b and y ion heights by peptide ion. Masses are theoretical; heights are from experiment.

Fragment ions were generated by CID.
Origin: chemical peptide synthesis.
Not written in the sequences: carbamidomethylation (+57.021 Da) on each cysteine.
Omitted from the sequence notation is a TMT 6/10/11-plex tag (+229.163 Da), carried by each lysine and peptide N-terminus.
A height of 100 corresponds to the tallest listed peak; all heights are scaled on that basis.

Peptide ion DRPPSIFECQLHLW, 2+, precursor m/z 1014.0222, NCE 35
345.20	4	b1+
455.24	3	y3+
501.30	3	b2+
521.80	1	b7++
586.32	1	b8++
666.82	2	y10++
696.38	5	y5+
730.36	23	b10++
782.44	2	b5+
786.91	33	b11++
841.93	40	y13++
855.44	100	b12++
895.52	3	b6+
911.98	49	b13++
985.46	2	y7+
1042.59	2	b7+
1132.52	1	y8+
1171.63	7	b8+
1459.72	3	b10+
1526.75	4	y12+
1572.80	15	b11+
1682.85	4	y13+

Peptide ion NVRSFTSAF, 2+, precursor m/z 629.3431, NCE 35
237.12	6	y2+
324.16	1	y3+
344.21	16	b1+
408.21	2	y7++
417.25	5	b5++
425.20	2	y4+
443.28	7	b2+
467.77	9	b6++
511.29	54	b7++
546.80	100	b8++
599.38	8	b3+
686.41	3	b4+
815.40	8	y7+
833.48	5	b5+
914.47	11	y8+
934.53	5	b6+
1021.56	8	b7+
1092.60	9	b8+

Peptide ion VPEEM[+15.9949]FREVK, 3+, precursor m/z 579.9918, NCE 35
329.24	43	b1+
376.28	14	y1+
475.34	14	y2+
527.80	14	y6++
555.33	29	b3+
592.32	29	y7++
604.39	14	y3+
684.38	29	b4+
705.37	100	y9++
760.49	14	y4+

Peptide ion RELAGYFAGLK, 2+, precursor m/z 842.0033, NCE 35
376.28	45	y1+
386.27	19	b1+
460.26	1	b6++
489.36	11	y2+
492.79	2	y7++
515.31	13	b2+
528.31	2	y8++
533.80	2	b7++
546.38	36	y3+
597.83	14	b9++
617.42	32	y4+
628.40	6	b3+
649.37	1	y10++
654.37	5	b10++
699.44	13	b4+
756.46	13	b5+
764.49	100	y5+
919.52	15	b6+
927.55	7	y6+
984.57	24	y7+
1055.61	19	y8+
1066.59	15	b7+
1137.63	27	b8+
1168.69	27	y9+
1194.65	12	b9+
1297.74	35	y10+
1307.73	43	b10+

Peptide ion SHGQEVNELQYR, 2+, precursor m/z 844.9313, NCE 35
317.20	18	b1+
338.18	10	y2+
434.23	6	b6++
454.26	29	b2+
466.24	11	y3+
491.25	18	b7++
511.28	17	b3+
555.77	48	b8++
579.32	72	y4+
589.79	3	y9++
612.31	29	b9++
639.34	33	b4+
676.34	20	b10++
686.83	37	y11++
708.37	12	y5+
757.88	10	b11++
768.38	80	b5+
822.41	53	y6+
867.45	40	b6+
921.48	68	y7+
981.50	25	b7+
1050.52	33	y8+
1110.54	64	b8+
1178.58	25	y9+
1223.62	29	b9+
1235.60	100	y10+
1351.68	20	b10+
1372.66	47	y11+
1514.74	20	b11+

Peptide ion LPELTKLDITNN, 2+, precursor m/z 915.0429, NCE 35
343.25	19	b1+
569.35	6	b3+
570.87	8	b6++
576.26	1	y5+
627.42	10	b7++
682.43	3	b4+
684.93	100	b8++
741.47	20	b9++
743.92	5	y11++
783.48	6	b5+
791.99	15	b10++
849.02	25	b11++
1046.60	3	y7+
1140.74	4	b6+
1147.65	4	y8+
1253.82	2	b7+
1260.74	3	y9+
1368.85	2	b8+
1486.83	26	y11+
1582.98	1	b10+

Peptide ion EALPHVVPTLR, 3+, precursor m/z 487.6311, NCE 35
175.12	3	y1+
359.21	1	b1+
389.23	5	b5++
389.25	100	y3+
411.25	1	y7++
430.25	3	b2+
438.76	43	b6++
459.78	10	y8++
543.33	28	b3+
551.84	1	y10++
585.37	38	y5+
587.35	2	b9++
640.39	8	b4+
684.44	28	y6+
777.45	3	b5+
821.50	3	y7+

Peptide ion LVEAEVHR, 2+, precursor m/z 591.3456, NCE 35
175.12	18	y1+
312.18	5	y2+
343.25	36	b1+
370.69	2	y6++
411.25	62	y3+
442.32	22	b2+
504.29	19	b7++
540.29	6	y4+
571.37	54	b3+
611.33	49	y5+
642.40	17	b4+
740.37	30	y6+
771.45	100	b5+
839.44	56	y7+
870.51	73	b6+
1007.57	42	b7+

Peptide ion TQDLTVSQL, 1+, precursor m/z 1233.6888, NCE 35
459.28	17	b2+
574.30	100	b3+
660.39	3	y6+
687.39	47	b4+
788.44	63	b5+
887.50	64	b6+
974.54	34	b7+
1102.59	22	b8+

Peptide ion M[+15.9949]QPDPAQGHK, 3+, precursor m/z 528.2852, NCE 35
257.17	4	y2++
285.68	3	y3++
349.71	4	y4++
376.28	10	y1+
377.21	2	b1+
385.23	3	y5++
433.76	100	y6++
491.27	25	y7++
505.26	8	b2+
513.33	11	y2+
570.36	11	y3+
604.29	2	b9++
698.41	3	y4+
717.34	52	b4+
885.43	3	b6+
1013.49	1	b7+
1070.51	1	b8+

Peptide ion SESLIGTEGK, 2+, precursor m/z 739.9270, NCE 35
317.20	9	b1+
376.28	6	y1+
417.25	2	y6++
433.30	53	y2+
446.24	27	b2+
473.79	2	y7++
517.31	2	y8++
533.28	32	b3+
562.34	17	y3+
581.83	1	y9++
646.36	72	b4+
663.39	23	y4+
720.41	100	y5+
759.45	56	b5+
816.47	25	b6+
833.49	67	y6+
917.51	14	b7+
946.58	17	y7+
1033.61	31	y8+
1046.56	29	b8+
1103.58	6	b9+
1162.65	9	y9+

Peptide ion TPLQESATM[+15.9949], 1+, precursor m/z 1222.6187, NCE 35
541.35	11	b3+
669.41	23	b4+
682.27	2	y6+
798.46	58	b5+
885.49	40	b6+
892.41	47	y8+
956.53	72	b7+
1057.57	100	b8+